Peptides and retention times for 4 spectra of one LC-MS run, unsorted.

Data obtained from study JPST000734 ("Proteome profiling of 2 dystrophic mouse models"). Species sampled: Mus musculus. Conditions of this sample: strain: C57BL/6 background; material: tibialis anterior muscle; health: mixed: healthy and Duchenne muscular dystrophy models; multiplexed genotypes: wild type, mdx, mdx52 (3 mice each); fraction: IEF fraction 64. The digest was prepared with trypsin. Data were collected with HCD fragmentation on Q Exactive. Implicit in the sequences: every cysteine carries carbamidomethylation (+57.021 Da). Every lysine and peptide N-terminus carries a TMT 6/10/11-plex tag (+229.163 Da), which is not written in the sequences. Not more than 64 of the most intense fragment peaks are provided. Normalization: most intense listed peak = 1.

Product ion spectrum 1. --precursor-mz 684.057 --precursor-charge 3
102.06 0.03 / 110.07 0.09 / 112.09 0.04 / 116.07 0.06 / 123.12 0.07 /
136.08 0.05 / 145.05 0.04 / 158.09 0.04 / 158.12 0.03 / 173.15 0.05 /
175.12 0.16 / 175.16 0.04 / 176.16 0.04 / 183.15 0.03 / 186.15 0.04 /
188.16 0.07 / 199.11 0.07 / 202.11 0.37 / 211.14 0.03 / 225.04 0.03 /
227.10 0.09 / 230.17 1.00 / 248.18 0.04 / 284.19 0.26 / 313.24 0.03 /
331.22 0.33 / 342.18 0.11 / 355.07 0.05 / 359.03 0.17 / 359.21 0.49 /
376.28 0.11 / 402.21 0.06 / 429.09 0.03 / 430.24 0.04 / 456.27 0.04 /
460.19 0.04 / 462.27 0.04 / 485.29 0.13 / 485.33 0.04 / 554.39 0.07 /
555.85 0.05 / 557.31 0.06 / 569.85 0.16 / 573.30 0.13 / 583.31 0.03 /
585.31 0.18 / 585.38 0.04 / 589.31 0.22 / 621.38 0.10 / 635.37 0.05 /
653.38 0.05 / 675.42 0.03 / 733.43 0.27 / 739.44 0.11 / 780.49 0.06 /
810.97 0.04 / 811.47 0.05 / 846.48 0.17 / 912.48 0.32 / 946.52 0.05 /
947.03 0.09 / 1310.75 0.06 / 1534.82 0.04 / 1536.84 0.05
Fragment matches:
175.12  y1 +R
430.24  y4 +APS
573.30  y5 +E[Methyl]
912.48  y8 +PLE
635.37  y9^2 +K
733.43  y11^2 +PV
359.21  b1 +E
456.27  b2 +P
585.31  b3 +E
569.85  b6^2 +PVK
739.44  b9^2 +PLE
810.97  b10^2 +E[Methyl]
846.48  b11^2 +A
158.09  y1-NH3
342.18  y3-NH3
331.22  a1
557.31  a3
554.39  int PVK
780.49  int PEPVK
102.06  immonium E
112.09  immonium R-NH3
230.17  tag ion
811.47  b10^2 iso1
Peptide call: EPEPVKPLEE[Methyl]APSR
ID confidence: 90%
Runners-up: none in contention
Eluted at 36.1 min

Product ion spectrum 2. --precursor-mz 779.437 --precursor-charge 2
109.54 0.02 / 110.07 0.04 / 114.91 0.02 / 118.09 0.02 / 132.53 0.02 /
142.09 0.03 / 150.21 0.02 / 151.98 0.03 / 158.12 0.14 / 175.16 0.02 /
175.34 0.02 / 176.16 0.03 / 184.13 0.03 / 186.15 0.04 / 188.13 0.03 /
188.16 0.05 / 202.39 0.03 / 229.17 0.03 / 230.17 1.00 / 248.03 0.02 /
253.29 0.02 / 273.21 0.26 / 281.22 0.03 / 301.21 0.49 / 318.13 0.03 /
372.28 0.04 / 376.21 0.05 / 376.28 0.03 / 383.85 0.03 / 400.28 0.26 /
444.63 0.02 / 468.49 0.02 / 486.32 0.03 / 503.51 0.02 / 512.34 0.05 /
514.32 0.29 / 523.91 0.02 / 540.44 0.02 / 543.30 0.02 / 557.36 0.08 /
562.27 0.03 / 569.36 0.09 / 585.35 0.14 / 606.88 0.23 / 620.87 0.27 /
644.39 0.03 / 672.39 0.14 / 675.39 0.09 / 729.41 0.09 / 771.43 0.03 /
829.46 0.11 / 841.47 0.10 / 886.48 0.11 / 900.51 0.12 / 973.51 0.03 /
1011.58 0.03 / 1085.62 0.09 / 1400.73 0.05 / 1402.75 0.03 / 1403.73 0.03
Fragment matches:
318.13  y3 +PSD
675.39  y4 +K
829.46  y6 +PG
886.48  y7 +G
973.51  y8 +S
301.21  b1 +A
400.28  b2 +V
514.32  b3 +N
585.35  b4 +A
672.39  b5 +S
729.41  b6 +G
620.87  b9^2 +PGK
273.21  a1
372.28  a2
486.32  a3
557.36  a4
644.39  a5
512.34  int PGK
569.36  int GPGK
230.17  tag ion
Peptide call: AVNASGPGKPSD
ID confidence: 99%
Runners-up: none in contention
Eluted at 25.7 min

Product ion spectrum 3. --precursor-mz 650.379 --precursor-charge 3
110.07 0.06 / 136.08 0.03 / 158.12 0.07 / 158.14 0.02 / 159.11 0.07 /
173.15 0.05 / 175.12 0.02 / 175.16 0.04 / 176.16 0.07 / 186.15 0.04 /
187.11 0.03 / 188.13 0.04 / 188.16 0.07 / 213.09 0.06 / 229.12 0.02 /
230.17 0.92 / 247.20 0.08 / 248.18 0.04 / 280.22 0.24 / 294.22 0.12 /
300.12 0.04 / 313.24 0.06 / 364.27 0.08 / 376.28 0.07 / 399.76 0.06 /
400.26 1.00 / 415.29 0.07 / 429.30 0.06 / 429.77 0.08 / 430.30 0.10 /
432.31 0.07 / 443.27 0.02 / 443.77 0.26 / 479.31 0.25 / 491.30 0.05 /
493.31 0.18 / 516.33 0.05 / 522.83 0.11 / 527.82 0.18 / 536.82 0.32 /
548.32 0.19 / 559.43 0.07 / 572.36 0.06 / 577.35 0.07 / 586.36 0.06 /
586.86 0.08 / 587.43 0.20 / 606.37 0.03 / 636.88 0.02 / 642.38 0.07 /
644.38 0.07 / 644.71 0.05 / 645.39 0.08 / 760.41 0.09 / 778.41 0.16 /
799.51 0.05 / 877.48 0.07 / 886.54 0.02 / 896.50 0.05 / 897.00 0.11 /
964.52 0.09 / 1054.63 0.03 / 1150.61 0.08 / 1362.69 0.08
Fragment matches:
491.30  y2 +KD
548.32  y3 +G
778.41  y5 +ET
877.48  y6 +V
964.52  y7 +S
1150.61  y9 +SV
1362.69  y11 +PD
587.43  b1 +K
294.22  b1^2
799.51  b3 +PD
400.26  b3^2
886.54  b4 +S
443.77  b4^2
493.31  b5^2 +V
536.82  b6^2 +S
586.36  b7^2 +V
760.41  y5-H2O
1054.63  b6-H2O
527.82  b6-H2O^2
577.35  b7-H2O^2
559.43  a1
159.11  int SV-CO
187.11  int SV
213.09  int PD
229.12  int VE
300.12  int PDS
415.29  int GK
516.33  int TGK
230.17  tag ion
586.86  b7^2 iso1
Peptide call: KPDSVSVETGKD
ID confidence: 99%
Runners-up: none in contention
Eluted at 29.2 min

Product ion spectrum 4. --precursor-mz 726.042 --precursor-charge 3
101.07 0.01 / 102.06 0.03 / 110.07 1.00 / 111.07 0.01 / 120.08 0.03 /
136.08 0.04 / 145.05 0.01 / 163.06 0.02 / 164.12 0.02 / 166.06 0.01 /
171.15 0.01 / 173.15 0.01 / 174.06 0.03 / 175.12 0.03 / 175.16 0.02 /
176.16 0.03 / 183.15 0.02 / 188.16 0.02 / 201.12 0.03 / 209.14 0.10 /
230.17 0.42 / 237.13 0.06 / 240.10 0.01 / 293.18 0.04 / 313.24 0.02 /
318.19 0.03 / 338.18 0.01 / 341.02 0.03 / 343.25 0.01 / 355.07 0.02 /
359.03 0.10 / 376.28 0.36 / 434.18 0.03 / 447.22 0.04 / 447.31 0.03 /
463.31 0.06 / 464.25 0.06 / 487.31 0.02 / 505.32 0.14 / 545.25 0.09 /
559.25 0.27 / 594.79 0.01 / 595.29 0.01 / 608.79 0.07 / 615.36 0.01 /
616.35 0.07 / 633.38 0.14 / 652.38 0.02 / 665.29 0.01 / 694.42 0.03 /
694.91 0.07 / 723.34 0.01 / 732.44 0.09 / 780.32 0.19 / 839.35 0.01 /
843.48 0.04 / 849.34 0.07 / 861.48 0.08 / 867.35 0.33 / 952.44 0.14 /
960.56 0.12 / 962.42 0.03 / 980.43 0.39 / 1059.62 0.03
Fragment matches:
376.28  y1 +K
505.32  y2 +E
633.38  y3 +Q
732.44  y4 +V
861.48  y5 +E
960.56  y6 +V
1059.62  y7 +V
447.22  b2 +GC
665.29  b3 +W[Dioxidation]
780.32  b4 +D
867.35  b5 +S
980.43  b6 +I
559.25  b7^2 +H
608.79  b8^2 +V
487.31  y2-H2O
615.36  y3-H2O
616.35  y3-NH3
843.48  y5-H2O
849.34  b5-H2O
962.42  b6-H2O
839.35  a5
952.44  a6
201.12  int SI
209.14  int HV-CO
237.13  int HV
338.18  int SIH
101.07  immonium Q
102.06  immonium E
110.07  immonium H
230.17  tag ion
Peptide call: GCW[Dioxidation]DSIHVVEVQEK
ID confidence: 90%
Runners-up: none in contention
Eluted at 41.6 min